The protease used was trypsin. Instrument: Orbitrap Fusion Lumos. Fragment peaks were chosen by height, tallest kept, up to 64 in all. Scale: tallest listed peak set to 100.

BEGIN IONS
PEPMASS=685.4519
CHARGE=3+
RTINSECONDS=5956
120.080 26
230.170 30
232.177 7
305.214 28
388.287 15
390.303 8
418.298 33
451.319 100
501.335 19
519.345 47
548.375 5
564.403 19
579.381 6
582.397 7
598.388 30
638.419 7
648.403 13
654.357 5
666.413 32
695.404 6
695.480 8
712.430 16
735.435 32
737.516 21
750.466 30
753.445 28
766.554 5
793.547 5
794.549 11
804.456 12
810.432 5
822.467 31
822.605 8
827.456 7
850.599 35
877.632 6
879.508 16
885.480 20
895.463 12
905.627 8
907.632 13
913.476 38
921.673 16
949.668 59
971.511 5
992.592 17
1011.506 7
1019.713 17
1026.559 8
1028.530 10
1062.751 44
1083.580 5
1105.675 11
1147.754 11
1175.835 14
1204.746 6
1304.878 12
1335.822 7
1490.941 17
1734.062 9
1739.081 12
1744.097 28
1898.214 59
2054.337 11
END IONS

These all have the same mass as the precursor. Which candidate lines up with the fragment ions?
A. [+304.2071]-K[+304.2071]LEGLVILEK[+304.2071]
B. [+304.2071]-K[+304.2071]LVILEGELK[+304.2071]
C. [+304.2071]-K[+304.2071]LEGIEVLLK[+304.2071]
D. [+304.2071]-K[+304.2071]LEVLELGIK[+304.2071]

Answer: B, [+304.2071]-K[+304.2071]LVILEGELK[+304.2071].

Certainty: 99%
Fragment matches: tag ion = 305.214, y1 = 451.319, y2 = 564.403, b1 = 737.516, y4 = 750.466, a2 = 822.605, b2 = 850.599, y5 = 879.508, a3 = 921.673, b3 = 949.668, y6 = 992.592, b4 = 1062.751, y7 = 1105.675, b5 = 1175.835, y8 = 1204.746, b6 = 1304.878, b8 = 1490.941, precursor = 2054.337